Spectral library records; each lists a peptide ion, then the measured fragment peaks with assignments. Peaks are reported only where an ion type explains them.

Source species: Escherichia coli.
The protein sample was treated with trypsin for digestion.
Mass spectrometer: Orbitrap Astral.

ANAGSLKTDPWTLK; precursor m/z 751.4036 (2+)
1. [129.102,45] y1-H2O
2. [147.113,36] y1
3. [186.087,41] b2
4. [257.124,17] b3
5. [260.197,36] y2
6. [361.244,21] y3
7. [644.376,100] y5
8. [742.399,22] parent-H2O++
9. [858.431,56] b9
10. [860.449,30] y7
11. [988.544,29] y8
Reliability: high

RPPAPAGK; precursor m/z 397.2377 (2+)
1. [112.087,31] imm R-NH3
2. [129.102,57] y1-H2O
3. [130.086,23] y1-NH3
4. [147.113,53] y1
5. [186.123,28] y2-H2O
6. [204.134,74] y2
7. [372.223,40] y4
8. [422.251,76] b4
9. [540.312,27] y6
10. [562.344,46] a6
11. [590.340,100] b6
12. [619.364,30] a7
13. [637.366,30] y7
14. [647.361,71] b7
Reliability: high

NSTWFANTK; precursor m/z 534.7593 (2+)
1. [174.087,30] a2
2. [202.082,35] b2
3. [433.241,53] y4
4. [580.307,100] y5
5. [766.386,52] y6
6. [867.440,34] y7
Reliability: high

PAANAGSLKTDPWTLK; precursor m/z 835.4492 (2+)
1. [129.102,13] y1-H2O
2. [141.102,14] a2
3. [147.113,19] y1
4. [169.097,34] b2
5. [186.087,6] int. AN
6. [240.134,30] b3
7. [242.186,5] y2-H2O
8. [256.144,5] int. PW-CO
9. [257.124,10] int. AAN
10. [260.196,18] y2
11. [284.139,12] int. PW
12. [326.181,6] a4
13. [337.150,10] b4-NH3
14. [354.177,21] b4
15. [361.244,29] y3
16. [367.176,6] int. PWT-H2O
17. [385.186,12] int. PWT
18. [397.219,9] a5
19. [408.187,11] b5-NH3
20. [425.213,19] b5
21. [465.208,8] b6-NH3
22. [498.270,5] int. PWTL
23. [552.240,6] b7-NH3
24. [569.267,6] b7
25. [626.365,7] y5-H2O
26. [644.375,100] y5
27. [655.330,4] b13++
28. [665.323,7] b8-NH3
29. [682.351,5] b8
30. [705.854,4] b14++
31. [706.353,4] b14++ isotope
32. [715.884,5] y13++
33. [716.388,8] y13++ isotope
34. [751.402,11] y14++
35. [751.904,14] y14++ isotope
36. [759.401,5] y6
37. [786.920,4] y15++
38. [793.415,4] b9-NH3
39. [810.444,5] b9
40. [826.443,4] parent-H2O++
41. [860.450,11] y7
42. [988.545,10] y8
43. [1008.510,5] b11-H2O
44. [1026.519,41] b11
45. [1101.631,7] y9
46. [1188.662,7] y10
47. [1245.680,18] y11
48. [1316.718,9] y12
49. [1317.723,10] y12 isotope
50. [1430.765,4] y13
51. [1431.772,5] y13 isotope
Reliability: high

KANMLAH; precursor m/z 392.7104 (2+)
1. [110.071,46] imm H
2. [156.076,100] y1
3. [183.112,6] b2-NH3
4. [186.087,4] int. AN
5. [209.103,3] y2-H2O
6. [227.113,29] y2
7. [246.090,4] int. NM
8. [297.155,6] b3-NH3
9. [317.127,12] int. ANM
10. [340.198,8] y3
11. [384.196,26] parent-NH3++
12. [428.196,4] b4-NH3
13. [430.211,7] int. ANML
14. [445.222,3] b4
15. [471.239,4] y4
16. [541.278,5] b5-NH3
17. [585.280,15] y5
18. [601.348,4] a6
19. [612.318,5] b6-NH3
20. [629.343,9] b6
21. [656.317,20] y6
Reliability: high